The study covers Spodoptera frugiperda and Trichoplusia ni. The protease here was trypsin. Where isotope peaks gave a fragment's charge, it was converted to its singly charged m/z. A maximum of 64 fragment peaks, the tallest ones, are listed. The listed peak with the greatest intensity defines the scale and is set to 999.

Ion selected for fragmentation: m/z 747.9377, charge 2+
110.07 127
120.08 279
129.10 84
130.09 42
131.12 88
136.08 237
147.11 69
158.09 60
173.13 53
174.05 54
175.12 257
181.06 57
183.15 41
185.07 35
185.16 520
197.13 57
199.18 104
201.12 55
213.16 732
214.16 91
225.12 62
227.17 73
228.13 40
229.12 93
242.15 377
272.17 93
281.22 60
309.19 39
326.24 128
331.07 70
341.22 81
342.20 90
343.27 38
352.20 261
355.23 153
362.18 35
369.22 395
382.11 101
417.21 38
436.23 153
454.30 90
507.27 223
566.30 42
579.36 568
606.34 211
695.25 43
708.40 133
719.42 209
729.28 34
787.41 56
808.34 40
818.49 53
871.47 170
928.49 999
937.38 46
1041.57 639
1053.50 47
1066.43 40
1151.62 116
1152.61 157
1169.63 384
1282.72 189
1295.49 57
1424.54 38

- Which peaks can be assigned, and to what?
  175.12 (y(1) +R), 272.17 (y(2) +P), 369.22 (y(3) +P), 579.36 (y(5) +PL), 708.40 (y(6) +E), 871.47 (y(7) +Y), 928.49 (y(8) +G), 1041.57 (y(9) +L), 1169.63 (y(10) +Q), 1282.72 (y(11) +I), 213.16 (b(2) +VL), 326.24 (b(3) +I), 454.30 (b(4) +Q), 158.09 (y(1)-NH3), 352.20 (y(3)-NH3), 1151.62 (y(10)-H2O), 1152.61 (y(10)-NH3), 185.16 (a(2)), 199.18 (int. LI-CO), 214.16 (int. IQ-CO), 227.17 (int. LI), 242.15 (int. IQ), 355.23 (int. LIQ), 136.08 (immonium Y)

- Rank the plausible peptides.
  VLIQLGYEPLPPR, almost certain

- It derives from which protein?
  Mitochondrial carrier homolog 2 (LOC118272516, A0A2H1W990, Spodoptera frugiperda), residues 30 to 42 (shared; other genes: 1).

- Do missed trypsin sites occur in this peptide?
  None present.

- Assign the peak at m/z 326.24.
  That peak, m/z 326.24, is b(3): the first 3 residues (VLI), charge 1+.

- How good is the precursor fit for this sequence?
  By calculation the m/z is 747.9376, which means an error of +0.2 ppm.